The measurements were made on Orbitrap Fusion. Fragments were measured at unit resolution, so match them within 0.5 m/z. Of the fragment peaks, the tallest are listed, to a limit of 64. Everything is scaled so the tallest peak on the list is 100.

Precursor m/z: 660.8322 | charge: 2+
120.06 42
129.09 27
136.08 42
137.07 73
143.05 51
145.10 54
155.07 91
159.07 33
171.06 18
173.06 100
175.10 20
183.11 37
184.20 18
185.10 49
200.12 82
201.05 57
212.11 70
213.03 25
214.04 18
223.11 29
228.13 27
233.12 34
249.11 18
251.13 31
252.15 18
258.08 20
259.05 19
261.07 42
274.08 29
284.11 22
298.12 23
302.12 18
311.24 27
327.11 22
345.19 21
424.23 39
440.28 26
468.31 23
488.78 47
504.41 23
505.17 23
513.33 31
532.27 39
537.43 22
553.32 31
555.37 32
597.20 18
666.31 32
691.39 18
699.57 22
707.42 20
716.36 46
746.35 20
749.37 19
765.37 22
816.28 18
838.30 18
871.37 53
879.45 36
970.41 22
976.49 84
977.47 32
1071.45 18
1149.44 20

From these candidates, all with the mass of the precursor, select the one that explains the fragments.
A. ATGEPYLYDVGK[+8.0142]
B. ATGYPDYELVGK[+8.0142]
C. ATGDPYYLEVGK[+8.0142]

Candidate C: ATGDPYYLEVGK[+8.0142]. b and y ion matches: 4 for A, 7 for B and 11 for C.

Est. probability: 99%
Peak annotations: 173.06 -> b2, 155.07 -> y1, 976.49 -> y8, 137.07 -> y1-H2O, 212.11 -> y2, 145.10 -> a2, 488.78 -> y8(2+), 716.36 -> y6, 136.08 -> Y immonium, 424.23 -> b5-H2O, 879.45 -> y7, 977.47 -> y8 13C, 553.32 -> y5, 311.24 -> y3, 440.28 -> y4, 537.43 -> y9-H2O(2+), 327.11 -> b4-H2O, 345.19 -> b4